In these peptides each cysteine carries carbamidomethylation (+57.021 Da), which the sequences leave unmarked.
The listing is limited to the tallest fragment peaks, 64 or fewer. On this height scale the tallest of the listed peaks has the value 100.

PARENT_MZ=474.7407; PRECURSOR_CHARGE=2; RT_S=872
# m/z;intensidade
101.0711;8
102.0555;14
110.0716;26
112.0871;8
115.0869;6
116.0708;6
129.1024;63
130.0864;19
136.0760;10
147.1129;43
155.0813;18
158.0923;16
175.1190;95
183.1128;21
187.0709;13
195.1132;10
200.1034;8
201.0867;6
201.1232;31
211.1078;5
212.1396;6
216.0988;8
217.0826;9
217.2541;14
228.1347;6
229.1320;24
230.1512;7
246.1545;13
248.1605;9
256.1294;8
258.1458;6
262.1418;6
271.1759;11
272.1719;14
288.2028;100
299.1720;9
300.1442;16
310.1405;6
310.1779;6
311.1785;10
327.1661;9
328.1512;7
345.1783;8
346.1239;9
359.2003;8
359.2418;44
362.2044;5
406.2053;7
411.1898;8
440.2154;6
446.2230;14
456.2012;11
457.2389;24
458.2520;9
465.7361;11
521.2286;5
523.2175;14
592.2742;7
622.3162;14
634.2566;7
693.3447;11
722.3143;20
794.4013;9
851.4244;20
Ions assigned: {"imm(R-NH3)": 112.0871, "b2": 155.0813, "y1-NH3": 158.0923, "y1": 175.1190, "a3": 228.1347, "b3": 256.1294, "a4": 299.1720, "b4": 327.1661, "prec-H2O 2+": 465.7361, "y6": 622.3162, "y8": 794.4013, "y9": 851.4244}
Call: PGTAGTTSTR
Probability correct: 99%
Formula: C37H65N13O16
Share of listed intensity explained: 22%
Cleavages seen: 5 of 9
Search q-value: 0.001
Taxon: Homo sapiens
Observed mass: 947.467 Da
Residues whose order the peaks leave open: G5-T9

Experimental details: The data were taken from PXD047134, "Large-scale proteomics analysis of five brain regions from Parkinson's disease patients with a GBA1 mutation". The material is from Homo sapiens. The sample: material: brain tissue; clinical group: idiopathic Parkinson's disease. Cleavage enzyme: trypsin. Setup: Q Exactive HF, HCD.